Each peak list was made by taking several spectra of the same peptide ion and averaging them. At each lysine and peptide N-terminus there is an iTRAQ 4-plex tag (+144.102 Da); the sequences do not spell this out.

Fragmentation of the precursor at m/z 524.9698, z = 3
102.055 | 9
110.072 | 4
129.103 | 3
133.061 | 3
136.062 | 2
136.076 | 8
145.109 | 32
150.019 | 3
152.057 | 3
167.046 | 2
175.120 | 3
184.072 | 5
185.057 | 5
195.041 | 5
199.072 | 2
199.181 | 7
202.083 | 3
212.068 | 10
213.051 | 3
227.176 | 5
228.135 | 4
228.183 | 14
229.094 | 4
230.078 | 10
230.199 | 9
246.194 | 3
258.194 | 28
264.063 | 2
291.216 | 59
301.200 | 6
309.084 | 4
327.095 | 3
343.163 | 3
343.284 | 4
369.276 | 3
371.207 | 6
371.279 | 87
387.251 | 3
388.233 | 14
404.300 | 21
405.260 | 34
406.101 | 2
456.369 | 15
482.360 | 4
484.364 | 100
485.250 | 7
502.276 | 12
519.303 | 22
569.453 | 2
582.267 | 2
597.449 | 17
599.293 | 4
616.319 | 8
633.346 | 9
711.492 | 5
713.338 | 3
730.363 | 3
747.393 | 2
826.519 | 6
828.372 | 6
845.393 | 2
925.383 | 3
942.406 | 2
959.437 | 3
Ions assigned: 291.216 -> y1 +K | 405.260 -> y2 +N | 519.303 -> y3 +N | 633.346 -> y4 +N | 747.393 -> y5 +N | 258.194 -> b1 +I | 371.279 -> b2 +I | 484.364 -> b3 +I | 597.449 -> b4 +I | 711.492 -> b5 +N | 826.519 -> b6 +D | 387.251 -> y2-H2O | 388.233 -> y2-NH3 | 502.276 -> y3-NH3 | 616.319 -> y4-NH3 | 730.363 -> y5-NH3 | 845.393 -> y6-NH3 | 959.437 -> y7-NH3 | 230.199 -> a1 | 343.284 -> a2 | 456.369 -> a3 | 569.453 -> a4 | 199.181 -> int(II-CO) | 202.083 -> int(ND-CO) | 227.176 -> int(II) | 228.135 -> int(IN) | 229.094 -> int(NN) | 230.078 -> int(ND) | 343.163 -> int(IND) | 145.109 -> tag ion
Top candidate: IIIINDNNNNK
Posterior probability: 99%
Modified residues: only the fixed ones
Explained intensity: 76%
Residues the ladder does not order: none

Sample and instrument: Source species: Plasmodium falciparum. Method used for fragmentation: HCD.